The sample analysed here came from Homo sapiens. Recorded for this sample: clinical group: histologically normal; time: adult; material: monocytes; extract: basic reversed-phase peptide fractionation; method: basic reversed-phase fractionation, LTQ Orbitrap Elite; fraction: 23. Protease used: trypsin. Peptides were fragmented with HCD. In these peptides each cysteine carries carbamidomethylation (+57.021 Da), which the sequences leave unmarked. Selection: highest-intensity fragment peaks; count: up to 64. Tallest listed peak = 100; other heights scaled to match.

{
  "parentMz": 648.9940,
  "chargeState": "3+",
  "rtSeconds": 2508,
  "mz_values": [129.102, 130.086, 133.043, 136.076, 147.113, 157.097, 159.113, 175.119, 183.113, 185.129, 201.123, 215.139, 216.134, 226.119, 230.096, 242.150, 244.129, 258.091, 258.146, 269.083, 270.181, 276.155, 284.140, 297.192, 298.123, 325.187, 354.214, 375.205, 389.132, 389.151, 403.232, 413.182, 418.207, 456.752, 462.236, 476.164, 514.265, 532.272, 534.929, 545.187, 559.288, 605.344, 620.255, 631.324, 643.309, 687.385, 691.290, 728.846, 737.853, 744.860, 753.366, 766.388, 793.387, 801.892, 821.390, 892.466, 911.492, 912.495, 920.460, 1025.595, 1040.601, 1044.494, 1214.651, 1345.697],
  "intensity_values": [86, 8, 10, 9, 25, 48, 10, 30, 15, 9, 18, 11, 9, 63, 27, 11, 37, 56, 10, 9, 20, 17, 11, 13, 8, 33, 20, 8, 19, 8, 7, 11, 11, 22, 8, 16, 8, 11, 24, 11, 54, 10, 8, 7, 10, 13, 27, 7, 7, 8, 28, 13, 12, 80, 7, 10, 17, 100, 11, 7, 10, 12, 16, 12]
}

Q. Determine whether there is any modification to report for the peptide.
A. Yes. To be listed: carbamylation on the N-terminus.

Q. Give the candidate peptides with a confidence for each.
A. (+43.01)-LSVPCMSSKPQKPWEK
Assignment confidence: 99%

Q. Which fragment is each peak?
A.
y7+: 912.495
a1+: 129.102
y13++: 801.892
b2-H2O+: 226.119
internal-PC: 258.091
y4+: 559.288
b1+: 157.097
b2+: 244.129
b3-H2O+: 325.187
y12++: 753.366
internal-PC-CO: 230.096
internal-PCMSSK: 691.290
y1+: 147.113
y13+++: 534.929
y7++: 456.752
internal-KPQ: 354.214
internal-PCM: 389.132
y2+: 276.155
y10+: 1214.651
internal-PCMS: 476.164
y5+: 687.385
internal-PQKPWE: 766.388
y11+: 1345.697
y13-NH3++: 793.387
internal-PWE: 413.182
internal-PW: 284.140
y2-H2O+: 258.146
imm. C(cam): 133.043
a2+: 216.134
y1-NH3+: 130.086
y12-NH3++: 744.860
y3+: 462.236